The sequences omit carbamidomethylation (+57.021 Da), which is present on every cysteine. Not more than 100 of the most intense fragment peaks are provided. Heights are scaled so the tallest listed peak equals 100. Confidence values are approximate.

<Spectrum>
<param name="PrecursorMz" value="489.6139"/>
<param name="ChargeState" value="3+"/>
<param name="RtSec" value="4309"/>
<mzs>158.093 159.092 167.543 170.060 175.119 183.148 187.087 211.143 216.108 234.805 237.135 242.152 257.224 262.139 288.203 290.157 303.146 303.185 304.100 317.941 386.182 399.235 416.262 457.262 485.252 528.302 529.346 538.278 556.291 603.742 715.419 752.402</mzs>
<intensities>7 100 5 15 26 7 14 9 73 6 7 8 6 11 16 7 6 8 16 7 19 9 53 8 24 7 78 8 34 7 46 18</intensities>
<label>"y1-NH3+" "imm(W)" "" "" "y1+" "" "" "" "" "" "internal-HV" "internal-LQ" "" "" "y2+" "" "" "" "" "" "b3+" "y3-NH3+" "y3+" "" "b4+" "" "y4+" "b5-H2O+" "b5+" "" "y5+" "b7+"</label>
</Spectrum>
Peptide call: FTHVAPVWLQLR
Assignment confidence: high, 99%
Modifications: none
Monoisotopic mass: 1465.8194 Da
Error: +0.3 ppm
Explained intensity: 68%
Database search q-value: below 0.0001
Source protein: Chitinase domain-containing protein 1 (CHID1, Q5EAB4)
Position in protein: 103-114
Measured neutral mass: 1465.820 Da
Order taken from the database: F1-H3, P6-V7

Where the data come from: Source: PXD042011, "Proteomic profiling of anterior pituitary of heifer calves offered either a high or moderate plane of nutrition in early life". Taxonomy: Bos taurus. For digestion, trypsin was used. The mass spectrometer used was Q Exactive HF, with HCD as the fragmentation method.